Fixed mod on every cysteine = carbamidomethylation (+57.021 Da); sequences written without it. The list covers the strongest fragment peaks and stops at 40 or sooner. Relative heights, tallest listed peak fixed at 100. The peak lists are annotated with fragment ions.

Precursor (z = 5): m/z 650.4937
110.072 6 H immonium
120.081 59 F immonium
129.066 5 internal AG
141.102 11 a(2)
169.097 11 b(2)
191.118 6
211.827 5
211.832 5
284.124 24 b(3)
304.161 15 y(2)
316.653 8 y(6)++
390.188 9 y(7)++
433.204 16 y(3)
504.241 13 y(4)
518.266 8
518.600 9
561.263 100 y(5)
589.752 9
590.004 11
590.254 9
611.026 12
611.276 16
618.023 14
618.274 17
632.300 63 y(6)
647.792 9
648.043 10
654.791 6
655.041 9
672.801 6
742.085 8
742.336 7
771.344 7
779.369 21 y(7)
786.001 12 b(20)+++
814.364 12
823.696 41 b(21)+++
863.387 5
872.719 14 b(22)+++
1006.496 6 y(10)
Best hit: PADPEEQQSHHHHHHHHYGGLFAGAEER via the M+1 peak
Confidence in the match: very likely
Modified residues: none; Elemental formula: C140H191N49O43; Theoretical neutral mass: 3246.4265 Da; Cleavages seen: 10 of 27; Organism: Homo sapiens; Residues the ladder does not order: P1-A2, P4-Y18, E27-R28

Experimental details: The origin of the sample is Homo sapiens. The sample: strain: U2OS; material: cells; extract: SUMO-modified peptides enriched; method: Q Exactive HF, unfractionated; fraction: unfractionated. The sample was digested using trypsin. The fragmentation method was HCD.